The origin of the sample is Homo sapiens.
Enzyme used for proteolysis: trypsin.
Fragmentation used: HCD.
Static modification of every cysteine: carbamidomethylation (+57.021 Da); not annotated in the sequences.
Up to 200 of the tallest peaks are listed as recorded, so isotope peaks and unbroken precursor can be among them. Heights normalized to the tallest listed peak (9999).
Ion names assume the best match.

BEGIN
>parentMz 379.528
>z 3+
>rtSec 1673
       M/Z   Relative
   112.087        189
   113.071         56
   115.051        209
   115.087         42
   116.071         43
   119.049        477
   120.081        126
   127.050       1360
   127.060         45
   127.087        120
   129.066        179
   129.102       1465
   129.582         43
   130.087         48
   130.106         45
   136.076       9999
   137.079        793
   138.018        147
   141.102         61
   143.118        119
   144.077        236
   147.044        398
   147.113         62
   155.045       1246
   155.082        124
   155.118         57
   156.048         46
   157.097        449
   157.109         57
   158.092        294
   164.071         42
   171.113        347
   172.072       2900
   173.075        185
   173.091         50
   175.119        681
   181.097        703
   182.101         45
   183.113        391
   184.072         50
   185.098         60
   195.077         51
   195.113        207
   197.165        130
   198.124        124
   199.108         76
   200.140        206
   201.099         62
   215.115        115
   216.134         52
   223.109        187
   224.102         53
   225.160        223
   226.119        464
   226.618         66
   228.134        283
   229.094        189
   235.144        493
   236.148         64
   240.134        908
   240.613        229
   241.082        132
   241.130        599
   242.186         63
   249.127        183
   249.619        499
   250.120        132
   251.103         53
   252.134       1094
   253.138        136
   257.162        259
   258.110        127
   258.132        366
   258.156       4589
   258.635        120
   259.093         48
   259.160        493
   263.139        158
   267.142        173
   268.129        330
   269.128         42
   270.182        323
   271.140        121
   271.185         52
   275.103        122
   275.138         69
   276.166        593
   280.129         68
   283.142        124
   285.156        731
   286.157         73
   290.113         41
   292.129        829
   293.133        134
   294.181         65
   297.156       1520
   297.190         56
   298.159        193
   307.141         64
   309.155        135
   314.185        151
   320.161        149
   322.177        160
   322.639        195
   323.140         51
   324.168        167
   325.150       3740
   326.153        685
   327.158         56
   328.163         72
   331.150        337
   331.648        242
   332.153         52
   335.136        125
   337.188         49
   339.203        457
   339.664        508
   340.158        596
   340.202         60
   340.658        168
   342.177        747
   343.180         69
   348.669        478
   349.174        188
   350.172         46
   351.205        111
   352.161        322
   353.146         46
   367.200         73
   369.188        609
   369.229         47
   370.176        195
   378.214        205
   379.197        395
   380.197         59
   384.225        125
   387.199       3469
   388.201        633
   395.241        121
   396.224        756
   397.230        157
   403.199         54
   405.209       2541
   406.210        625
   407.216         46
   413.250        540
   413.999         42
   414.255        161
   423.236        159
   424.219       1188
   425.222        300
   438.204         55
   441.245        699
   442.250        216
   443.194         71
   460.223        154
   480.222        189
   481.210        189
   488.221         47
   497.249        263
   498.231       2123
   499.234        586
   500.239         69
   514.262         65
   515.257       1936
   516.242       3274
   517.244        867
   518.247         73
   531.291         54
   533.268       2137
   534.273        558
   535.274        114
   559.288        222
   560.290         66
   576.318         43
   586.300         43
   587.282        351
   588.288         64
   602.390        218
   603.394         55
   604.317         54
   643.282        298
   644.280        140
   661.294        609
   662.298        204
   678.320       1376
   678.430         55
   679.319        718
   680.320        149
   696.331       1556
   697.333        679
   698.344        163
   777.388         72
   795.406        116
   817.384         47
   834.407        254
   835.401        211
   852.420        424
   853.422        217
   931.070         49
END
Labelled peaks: 175.119: y1, 276.166: y2, 405.209: y3, 533.268: y4, 696.331: y5, 348.669: y5²⁺, 795.406: y6, 852.420: y7, 172.072: b2, 285.156: b3, 342.177: b4, 441.245: b5, 157.109: y1-H2O, 158.092: y1-NH3, 258.156: y2-H2O, 129.582: y2-H2O²⁺, 387.199: y3-H2O, 515.257: y4-H2O, 516.242: y4-NH3, 258.132: y4-H2O²⁺, 678.320: y5-H2O, 339.664: y5-H2O²⁺, 340.158: y5-NH3²⁺, 777.388: y6-H2O, 834.407: y7-H2O, 155.045: b2-NH3, 268.129: b3-NH3, 324.168: b4-H2O, 325.150: b4-NH3, 423.236: b5-H2O, 424.219: b5-NH3, 586.300: b6-H2O, 587.282: b6-NH3, 144.077: a2, 257.162: a3, 314.185: a4, 413.250: a5, 129.102: GV-CO internal, 143.118: LG-CO internal, 157.097: GV internal, 171.113: LG internal, 200.140: NL-CO internal, 228.134: NL internal, 235.144: VY-CO internal, 258.110: QE internal, 263.139: VY internal, 270.182: LGV internal, 292.129: YQ internal, 320.161: GVY internal, 384.225: NLGV internal, 112.087: immonium R-NH3, 136.076: immonium Y, 130.106: GV-CO internal M+1, 137.079: immonium Y M+1, 156.048: b2-NH3 M+1, 173.075: b2 M+1, 236.148: VY-CO internal M+1, 258.635: y4-H2O²⁺ M+1, 259.160: y2-H2O M+1, 271.185: LGV internal M+1, 286.157: b3 M+1, 293.133: YQ internal M+1, 326.153: b4-NH3 M+1, 327.158: b4-NH3 M+2, 340.658: y5-NH3²⁺ M+1, 343.180: b4 M+1, 349.174: y5²⁺ M+1, 388.201: y3-H2O M+1, 406.210: y3 M+1, 407.216: y3 M+2, 414.255: a5 M+1, 425.222: b5-NH3 M+1, 442.250: b5 M+1, 517.244: y4-NH3 M+1, 518.247: y4-NH3 M+2, 534.273: y4 M+1, 535.274: y4 M+2, 588.288: b6-NH3 M+1, 679.319: y5-H2O M+1, 680.320: y5-H2O M+2, 697.333: y5 M+1, 853.422: y7 M+1
Possible sequences: {"GNLGVYQETR": "very high, 99%"}
Modifications: none
Molecular formula: C48H77N15O17
Theoretical neutral mass: 1135.5622 Da
Cleavages seen: 8 of 9
Protein match: CD2 antigen cytoplasmic tail-binding protein 2 (CD2BP2, O95400)
Position in protein: 213-222
Precursor neutral mass: 1135.562 Da